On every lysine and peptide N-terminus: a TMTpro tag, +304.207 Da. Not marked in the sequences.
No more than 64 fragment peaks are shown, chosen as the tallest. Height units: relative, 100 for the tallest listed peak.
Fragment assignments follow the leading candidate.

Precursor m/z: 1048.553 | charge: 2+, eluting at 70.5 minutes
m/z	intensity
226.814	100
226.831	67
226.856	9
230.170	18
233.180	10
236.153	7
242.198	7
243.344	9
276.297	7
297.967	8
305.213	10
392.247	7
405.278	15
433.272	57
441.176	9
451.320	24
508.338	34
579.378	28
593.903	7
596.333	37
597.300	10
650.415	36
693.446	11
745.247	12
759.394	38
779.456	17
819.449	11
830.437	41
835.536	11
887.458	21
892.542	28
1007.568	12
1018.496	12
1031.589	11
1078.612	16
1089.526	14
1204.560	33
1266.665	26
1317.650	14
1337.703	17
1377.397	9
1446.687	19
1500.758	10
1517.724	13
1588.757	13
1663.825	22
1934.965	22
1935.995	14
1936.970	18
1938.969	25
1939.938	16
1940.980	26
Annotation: 451.32 y1 +K, 508.34 y2 +G, 579.38 y3 +A, 650.42 y4 +A, 779.46 y5 +E, 892.54 y6 +L, 1007.57 y7 +D, 1078.61 y8 +A, 1266.67 y10 +GM, 1337.70 y11 +A, 1500.76 y12 +Y, 1663.83 y13 +Y, 433.27 b1 +Q, 596.33 b2 +Y, 759.39 b3 +Y, 830.44 b4 +A, 887.46 b5 +G, 1018.50 b6 +M, 1089.53 b7 +A, 1204.56 b8 +D, 1317.65 b9 +L, 1446.69 b10 +E, 1517.72 b11 +A, 1588.76 b12 +A, 405.28 a1, 305.21 tag ion
Best match: QYYAGMADLEAAGK
Estimated probability: 0.99
Modified residues: only the fixed ones | Molecular formula: C81[13C]14H148N18[15N]4O28S | Calculated mass: 2095.0905 Da | Share of listed intensity explained: 57% | Backbone bonds with an ion: 13 of 13 | Protein: Lipopolysaccharide biosynthesis protein (rffA, Q6MLY2) | Protein positions: 263-276 | Protein's organism: Bdellovibrio bacteriovorus | Order not fixed by the main ion series: none

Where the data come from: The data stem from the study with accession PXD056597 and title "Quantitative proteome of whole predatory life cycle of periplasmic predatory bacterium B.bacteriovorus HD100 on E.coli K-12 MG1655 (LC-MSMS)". organism=Bdellovibrio bacteriovorus HD100. Conditions of this sample: strain: HD100 and K-12 MG1655; material: cell pellet; genotype: wild type; medium: Ca/HEPES buffer. Enzyme: trypsin. The peptides were measured on Orbitrap Fusion Lumos.